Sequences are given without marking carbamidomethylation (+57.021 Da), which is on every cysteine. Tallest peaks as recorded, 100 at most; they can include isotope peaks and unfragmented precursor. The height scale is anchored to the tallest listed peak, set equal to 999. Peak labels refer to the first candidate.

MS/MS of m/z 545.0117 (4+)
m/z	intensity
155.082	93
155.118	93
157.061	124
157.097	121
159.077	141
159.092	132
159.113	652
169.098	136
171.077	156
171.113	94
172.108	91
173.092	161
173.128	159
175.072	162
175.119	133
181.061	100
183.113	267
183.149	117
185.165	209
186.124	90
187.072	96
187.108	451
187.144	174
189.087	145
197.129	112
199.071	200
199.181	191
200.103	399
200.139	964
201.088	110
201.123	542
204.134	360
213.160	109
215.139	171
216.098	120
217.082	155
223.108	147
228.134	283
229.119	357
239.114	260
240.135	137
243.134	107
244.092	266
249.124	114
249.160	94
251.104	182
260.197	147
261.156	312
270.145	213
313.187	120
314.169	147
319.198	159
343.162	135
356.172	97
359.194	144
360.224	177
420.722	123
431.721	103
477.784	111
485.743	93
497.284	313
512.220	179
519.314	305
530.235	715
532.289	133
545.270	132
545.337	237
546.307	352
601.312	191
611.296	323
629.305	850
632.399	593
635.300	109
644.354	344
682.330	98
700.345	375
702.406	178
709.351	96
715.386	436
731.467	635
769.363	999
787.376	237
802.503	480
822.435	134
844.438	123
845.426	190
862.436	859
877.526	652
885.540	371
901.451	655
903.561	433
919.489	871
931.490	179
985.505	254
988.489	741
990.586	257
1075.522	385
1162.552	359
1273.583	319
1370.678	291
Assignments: no ion series assigned
Proposed sequence: unidentified
Precursor neutral mass: 2176.018 Da

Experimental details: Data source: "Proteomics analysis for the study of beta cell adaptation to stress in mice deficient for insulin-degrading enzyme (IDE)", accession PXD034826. Origin (species): Mus musculus. Sample conditions: strain: NOD; material: pancreatic islets. Proteins were digested with trypsin. The instrument was timsTOF. Fragment peaks have been charge-reduced to 1+ wherever their charge could be determined.